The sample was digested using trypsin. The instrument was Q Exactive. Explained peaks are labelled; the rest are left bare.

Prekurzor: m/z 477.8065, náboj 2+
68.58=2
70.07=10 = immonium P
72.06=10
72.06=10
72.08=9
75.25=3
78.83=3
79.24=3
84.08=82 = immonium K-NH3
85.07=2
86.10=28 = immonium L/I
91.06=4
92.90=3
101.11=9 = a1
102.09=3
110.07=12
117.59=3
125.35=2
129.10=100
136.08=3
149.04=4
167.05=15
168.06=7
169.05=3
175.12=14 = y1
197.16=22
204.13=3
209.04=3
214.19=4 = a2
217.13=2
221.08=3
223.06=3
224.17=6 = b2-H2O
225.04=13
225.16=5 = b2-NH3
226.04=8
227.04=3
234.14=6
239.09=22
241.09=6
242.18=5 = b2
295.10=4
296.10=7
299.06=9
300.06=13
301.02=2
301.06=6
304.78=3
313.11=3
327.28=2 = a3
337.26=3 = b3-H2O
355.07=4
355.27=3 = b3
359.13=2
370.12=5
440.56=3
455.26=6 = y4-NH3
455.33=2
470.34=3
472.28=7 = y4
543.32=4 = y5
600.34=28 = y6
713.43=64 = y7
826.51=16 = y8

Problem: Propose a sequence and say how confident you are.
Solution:
1. KILGAPSLR | near certain, 99%

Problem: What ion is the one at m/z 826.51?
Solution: m/z 826.51 is assigned as y8, that is, the last 8 residues (ILGAPSLR), charge 1+.

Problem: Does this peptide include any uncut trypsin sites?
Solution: Missed cleavages: 1; C-terminal to K1.